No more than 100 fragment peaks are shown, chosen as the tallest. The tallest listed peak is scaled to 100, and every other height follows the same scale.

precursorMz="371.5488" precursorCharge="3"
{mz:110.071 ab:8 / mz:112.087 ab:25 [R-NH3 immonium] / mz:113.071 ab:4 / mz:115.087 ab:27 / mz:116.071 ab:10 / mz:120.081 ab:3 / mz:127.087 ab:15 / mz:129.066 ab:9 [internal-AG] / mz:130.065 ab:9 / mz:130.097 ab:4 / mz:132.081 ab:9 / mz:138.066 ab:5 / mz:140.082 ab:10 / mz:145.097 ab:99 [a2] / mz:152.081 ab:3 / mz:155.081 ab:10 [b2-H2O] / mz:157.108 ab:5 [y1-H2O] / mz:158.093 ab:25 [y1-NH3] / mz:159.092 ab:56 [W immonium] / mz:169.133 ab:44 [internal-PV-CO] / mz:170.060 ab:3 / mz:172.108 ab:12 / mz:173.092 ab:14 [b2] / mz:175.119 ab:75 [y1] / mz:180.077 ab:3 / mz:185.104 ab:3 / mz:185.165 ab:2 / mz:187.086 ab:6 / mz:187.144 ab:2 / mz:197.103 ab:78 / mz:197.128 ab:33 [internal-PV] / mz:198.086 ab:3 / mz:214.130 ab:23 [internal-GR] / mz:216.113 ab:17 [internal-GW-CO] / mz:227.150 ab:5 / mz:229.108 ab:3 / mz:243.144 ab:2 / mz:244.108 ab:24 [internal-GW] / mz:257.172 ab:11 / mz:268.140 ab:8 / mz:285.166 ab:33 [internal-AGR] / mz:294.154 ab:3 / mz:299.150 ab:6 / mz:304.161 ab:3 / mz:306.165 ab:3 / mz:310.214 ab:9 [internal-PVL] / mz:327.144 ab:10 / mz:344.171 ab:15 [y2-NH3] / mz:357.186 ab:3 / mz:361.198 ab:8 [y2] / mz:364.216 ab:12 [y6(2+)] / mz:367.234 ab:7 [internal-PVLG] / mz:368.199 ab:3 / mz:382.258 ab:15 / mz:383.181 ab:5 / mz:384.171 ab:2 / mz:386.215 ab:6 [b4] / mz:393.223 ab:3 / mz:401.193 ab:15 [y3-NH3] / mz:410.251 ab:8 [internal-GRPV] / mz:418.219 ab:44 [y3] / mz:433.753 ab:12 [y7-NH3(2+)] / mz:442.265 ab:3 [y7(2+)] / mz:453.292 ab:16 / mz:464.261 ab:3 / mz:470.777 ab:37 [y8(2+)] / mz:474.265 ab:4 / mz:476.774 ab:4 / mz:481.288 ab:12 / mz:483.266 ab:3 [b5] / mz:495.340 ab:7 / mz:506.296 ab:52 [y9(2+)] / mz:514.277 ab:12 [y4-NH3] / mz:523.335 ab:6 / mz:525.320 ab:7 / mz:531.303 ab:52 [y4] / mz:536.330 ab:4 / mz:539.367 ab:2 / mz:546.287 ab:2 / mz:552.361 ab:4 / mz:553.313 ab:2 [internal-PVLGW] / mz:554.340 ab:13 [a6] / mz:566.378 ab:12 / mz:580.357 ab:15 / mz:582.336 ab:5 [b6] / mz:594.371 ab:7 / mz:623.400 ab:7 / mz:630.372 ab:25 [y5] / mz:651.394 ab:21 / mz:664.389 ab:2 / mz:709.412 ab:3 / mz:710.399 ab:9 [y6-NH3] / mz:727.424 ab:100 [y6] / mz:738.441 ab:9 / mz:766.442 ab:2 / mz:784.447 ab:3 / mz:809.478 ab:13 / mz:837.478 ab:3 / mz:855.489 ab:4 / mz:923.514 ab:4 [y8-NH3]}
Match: TAGRPVLGWR
Estimated confidence: near certain
Next best: none in contention
Backbone bonds with an ion: 9 of 9; Residues the ladder does not order: none

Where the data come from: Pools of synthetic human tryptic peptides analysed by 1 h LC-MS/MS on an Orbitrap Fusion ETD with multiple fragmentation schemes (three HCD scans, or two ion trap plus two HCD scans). Recorded for this sample: run type: standard. Fragmentation used: HCD. Source: synthetic peptides.